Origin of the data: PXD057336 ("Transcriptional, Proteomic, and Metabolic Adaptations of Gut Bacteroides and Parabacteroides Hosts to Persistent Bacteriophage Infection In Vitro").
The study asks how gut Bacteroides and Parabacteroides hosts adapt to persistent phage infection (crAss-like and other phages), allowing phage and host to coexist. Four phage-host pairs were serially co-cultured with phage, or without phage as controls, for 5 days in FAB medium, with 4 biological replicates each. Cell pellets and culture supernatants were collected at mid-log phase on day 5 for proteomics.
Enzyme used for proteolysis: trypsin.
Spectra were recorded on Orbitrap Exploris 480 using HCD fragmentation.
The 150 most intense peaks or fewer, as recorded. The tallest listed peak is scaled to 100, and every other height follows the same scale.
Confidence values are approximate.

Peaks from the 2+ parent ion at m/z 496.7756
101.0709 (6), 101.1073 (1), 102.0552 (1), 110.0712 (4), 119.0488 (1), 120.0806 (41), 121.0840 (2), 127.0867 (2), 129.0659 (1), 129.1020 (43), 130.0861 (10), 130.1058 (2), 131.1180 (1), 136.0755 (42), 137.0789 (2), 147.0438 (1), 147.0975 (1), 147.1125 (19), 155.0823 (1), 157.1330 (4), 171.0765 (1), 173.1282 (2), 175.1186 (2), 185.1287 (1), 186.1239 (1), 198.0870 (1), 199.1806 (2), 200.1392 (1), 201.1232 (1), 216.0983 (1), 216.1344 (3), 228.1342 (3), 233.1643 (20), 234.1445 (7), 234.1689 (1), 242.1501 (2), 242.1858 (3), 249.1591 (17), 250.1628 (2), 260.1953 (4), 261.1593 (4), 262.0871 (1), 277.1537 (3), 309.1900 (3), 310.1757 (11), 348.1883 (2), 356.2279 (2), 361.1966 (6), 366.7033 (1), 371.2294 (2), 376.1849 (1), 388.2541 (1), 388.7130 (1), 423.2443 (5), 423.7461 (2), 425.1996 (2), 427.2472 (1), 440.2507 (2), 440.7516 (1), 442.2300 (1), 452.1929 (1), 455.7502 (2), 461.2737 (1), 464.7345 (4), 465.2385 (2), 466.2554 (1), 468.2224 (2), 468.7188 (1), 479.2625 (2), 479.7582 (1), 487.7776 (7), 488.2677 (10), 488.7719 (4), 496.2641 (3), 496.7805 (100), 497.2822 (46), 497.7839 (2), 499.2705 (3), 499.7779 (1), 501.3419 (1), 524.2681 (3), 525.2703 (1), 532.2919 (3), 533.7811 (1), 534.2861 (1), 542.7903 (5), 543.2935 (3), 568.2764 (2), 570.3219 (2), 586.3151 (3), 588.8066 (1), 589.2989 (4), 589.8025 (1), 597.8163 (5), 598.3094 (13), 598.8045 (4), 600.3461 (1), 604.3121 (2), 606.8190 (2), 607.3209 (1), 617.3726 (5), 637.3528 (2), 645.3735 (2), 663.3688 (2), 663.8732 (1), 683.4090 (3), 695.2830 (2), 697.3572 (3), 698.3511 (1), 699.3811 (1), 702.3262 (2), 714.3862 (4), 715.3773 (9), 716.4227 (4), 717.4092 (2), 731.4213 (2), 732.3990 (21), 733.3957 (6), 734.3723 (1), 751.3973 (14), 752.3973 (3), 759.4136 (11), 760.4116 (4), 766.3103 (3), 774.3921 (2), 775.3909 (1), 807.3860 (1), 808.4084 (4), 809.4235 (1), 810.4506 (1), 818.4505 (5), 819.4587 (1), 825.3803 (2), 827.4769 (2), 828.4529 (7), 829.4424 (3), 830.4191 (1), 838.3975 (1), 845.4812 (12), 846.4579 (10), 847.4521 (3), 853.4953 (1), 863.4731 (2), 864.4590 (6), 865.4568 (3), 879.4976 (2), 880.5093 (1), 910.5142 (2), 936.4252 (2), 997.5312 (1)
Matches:
  FLDRLNSK: fairly confident
Modified residues: none; Formula: C44H73N13O13; Bond coverage: 7 of 7; Neutral mass: 991.537 Da
Marked peaks: 101.11 immonium K, 120.08 immonium F, 121.08 immonium F M+1, 129.10 y1-H2O, 130.09 y1-NH3, 130.11 y1-H2O M+1, 147.11 y1, 200.14 LN-CO internal, 216.13 y2-H2O, 228.13 LN internal, 233.16 a2, 234.14 y2, 234.17 a2 M+1, 261.16 b2, 309.19 y5++, 348.19 y3, 366.70 y6++, 376.18 b3, 423.24 y7++, 423.75 y7++ M+1, 461.27 y4, 487.78 p-H2O++, 488.27 p-NH3++, 488.77 p-NH3++ M+1, 496.78 p++, 497.28 p++ M+1, 497.78 p++ M+2, 532.29 b4, 600.35 y5-NH3, 617.37 y5, 645.37 b5, 714.39 y6-H2O, 715.38 y6-NH3, 731.42 a6, 732.40 y6, 733.40 y6 M+1, 759.41 b6, 760.41 b6 M+1, 827.48 y7-H2O, 828.45 y7-NH3, 845.48 y7
Probable co-eluting peptide: LKNIVDYK, charge 2, m/z 496.79; its peaks: 242.19 b2, 310.18 y2, 356.23 b3, 425.20 y3, 524.27 y4, 637.35 y5, 683.41 b6, 751.40 y6, 879.50 y7